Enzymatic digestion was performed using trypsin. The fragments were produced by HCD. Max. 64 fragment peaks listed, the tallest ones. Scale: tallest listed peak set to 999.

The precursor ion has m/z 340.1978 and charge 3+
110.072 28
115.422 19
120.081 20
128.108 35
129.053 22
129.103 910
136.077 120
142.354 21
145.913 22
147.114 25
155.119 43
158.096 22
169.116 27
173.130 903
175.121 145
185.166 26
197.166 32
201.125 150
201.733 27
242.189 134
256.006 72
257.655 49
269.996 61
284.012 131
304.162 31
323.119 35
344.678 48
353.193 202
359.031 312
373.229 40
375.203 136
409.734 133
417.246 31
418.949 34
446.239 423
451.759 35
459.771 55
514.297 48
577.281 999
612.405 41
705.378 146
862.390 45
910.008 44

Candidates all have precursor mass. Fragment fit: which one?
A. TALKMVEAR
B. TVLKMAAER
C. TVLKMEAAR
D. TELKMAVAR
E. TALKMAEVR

Which one? B, TVLKMAAER. b and y ions matched in the spectrum: 2 for A, 9 for B, 7 for C, 1 for D and 1 for E.

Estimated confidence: 99%
Peak annotations: y1-17 (158.096); a2 (173.130); y1 (175.121); b2 (201.125); internal LK (242.189); y2 (304.162); y6-17(2+) (344.678); y6(2+) (353.193); internal LKM (373.229); y3 (375.203); y7(2+) (409.734); y4 (446.239); y5 (577.281); y6 (705.378)